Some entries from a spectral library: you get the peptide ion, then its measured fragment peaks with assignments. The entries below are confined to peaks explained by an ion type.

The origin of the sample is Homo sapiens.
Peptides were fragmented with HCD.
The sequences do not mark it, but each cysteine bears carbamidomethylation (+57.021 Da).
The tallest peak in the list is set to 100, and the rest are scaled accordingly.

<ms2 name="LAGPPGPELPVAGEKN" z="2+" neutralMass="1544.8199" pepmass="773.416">
<mz_values>652.846 1207.633 714.378 1053.558 681.357 1110.582 261.156 242.150 518.258 604.320 447.220 644.333 493.278 252.135 1190.608 827.465 309.156 226.119 582.322 185.129 157.134 832.455 268.166 339.203 591.312</mz_values>
<intensity_values>100 89 48 34 24 22 19 19 19 16 16 15 12 12 11 11 11 10 10 9 9 9 8 8 7</intensity_values>
<assignment>"y13++" "y12" "y7" "y10" "y14++" "y11" "y2" "b3" "y5" "y12++" "y4" "y13-NH3++" "b6" "int(GPP)" "y12-NH3" "y8" "int(GPPG)" "int(AGP)" "int(PVAGEK)" "b2" "a2" "b9" "int(PVA)" "b4" "int(PPGPEL)"</assignment>
</ms2>
ID confidence: 99%